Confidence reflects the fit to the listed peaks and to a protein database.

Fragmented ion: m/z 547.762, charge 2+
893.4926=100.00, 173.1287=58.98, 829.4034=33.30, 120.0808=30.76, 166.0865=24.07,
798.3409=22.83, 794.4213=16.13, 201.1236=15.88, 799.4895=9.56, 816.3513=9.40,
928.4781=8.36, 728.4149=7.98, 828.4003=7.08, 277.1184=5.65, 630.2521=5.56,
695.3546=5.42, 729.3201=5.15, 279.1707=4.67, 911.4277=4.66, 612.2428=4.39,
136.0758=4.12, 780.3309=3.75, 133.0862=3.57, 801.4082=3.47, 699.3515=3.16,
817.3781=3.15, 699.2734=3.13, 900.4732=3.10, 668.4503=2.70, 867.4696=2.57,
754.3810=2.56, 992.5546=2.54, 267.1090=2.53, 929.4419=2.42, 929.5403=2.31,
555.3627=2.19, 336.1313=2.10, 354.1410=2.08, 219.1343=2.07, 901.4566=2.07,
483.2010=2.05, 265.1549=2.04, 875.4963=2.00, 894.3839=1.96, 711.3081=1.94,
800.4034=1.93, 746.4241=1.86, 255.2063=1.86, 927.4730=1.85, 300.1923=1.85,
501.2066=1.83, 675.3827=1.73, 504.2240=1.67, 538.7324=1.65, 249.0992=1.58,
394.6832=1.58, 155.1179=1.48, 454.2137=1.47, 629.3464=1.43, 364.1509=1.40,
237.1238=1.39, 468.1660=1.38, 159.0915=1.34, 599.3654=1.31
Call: EHSFEVSLF [near certain]
Modified residues: none; Share of listed intensity explained: 27%; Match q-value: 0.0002; Protein's organism: Homo sapiens; Precursor neutral mass: 1093.509 Da; Residues the ladder does not order: E1-H2
Explained peaks: 120.0808 [F immonium], 166.0865 [y1], 798.3409 [b7-H2O], 816.3513 [b7], 630.2521 [b5], 729.3201 [b6], 279.1707 [y2], 911.4277 [b8-H2O], 612.2428 [b5-H2O], 267.1090 [b2], 929.4419 [b8], 336.1313 [b3-H2O], 354.1410 [b3], 483.2010 [b4-H2O], 711.3081 [b6-H2O], 501.2066 [b4], 249.0992 [b2-H2O], 364.1509 [int. SFE]
Likely interfering peptide: TVVVRIMEF (2+), giving 201.1236 [b2], 300.1923 [b3], 555.3627 [b5], 668.4503 [b6], 695.3546 [y5], 794.4213 [y6], 799.4895 [b7], 893.4926 [y7], 992.5546 [y8]

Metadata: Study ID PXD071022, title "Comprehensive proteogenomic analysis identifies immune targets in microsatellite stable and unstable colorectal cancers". The sample comes from Homo sapiens. Recorded for this sample: material: primary tumor tissue (colon); clinical group: colorectal adenocarcinoma; extract: HLA class I peptides (W6/32 immunoprecipitation). Digestion protocol: none (no protease). The peptides were measured on Orbitrap Ascend.